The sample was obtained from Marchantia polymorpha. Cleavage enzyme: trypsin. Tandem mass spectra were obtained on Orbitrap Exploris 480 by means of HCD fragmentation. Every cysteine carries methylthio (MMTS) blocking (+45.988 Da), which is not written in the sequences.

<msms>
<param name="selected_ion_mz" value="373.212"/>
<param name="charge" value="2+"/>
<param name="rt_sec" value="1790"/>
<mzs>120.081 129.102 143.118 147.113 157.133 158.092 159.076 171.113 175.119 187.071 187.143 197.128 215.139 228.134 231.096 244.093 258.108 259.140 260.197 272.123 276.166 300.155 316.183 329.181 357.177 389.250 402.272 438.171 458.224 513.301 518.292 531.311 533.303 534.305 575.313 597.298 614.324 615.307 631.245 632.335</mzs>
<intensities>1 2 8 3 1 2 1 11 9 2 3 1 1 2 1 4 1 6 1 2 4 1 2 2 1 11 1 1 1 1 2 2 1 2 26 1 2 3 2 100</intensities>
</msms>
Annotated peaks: 175.12 [y1 +R], 276.17 [y2 +T], 389.25 [y3 +I], 518.29 [y4 +E], 575.31 [y5 +G], 632.34 [y6 +G], 171.11 [b2 +LG], 228.13 [b3 +G], 357.18 [b4 +E], 158.09 [y1-NH3], 259.14 [y2-NH3], 614.32 [y6-H2O], 615.31 [y6-NH3], 143.12 [a2], 329.18 [a4], 159.08 [int. GE-CO], 187.07 [int. GE], 187.14 [int. IT-CO], 197.13 [int. IT-H2O], 215.14 [int. IT], 244.09 [int. GGE], 300.16 [int. GEI]
First choice: LGGEITR
Assignment confidence: confident, 99%
Elemental formula: C31H56N10O11
Calculated monoisotopic mass: 744.4130 Da
Intensity explained: 88%
Bond coverage: 6 of 6
Residues the ladder does not order: none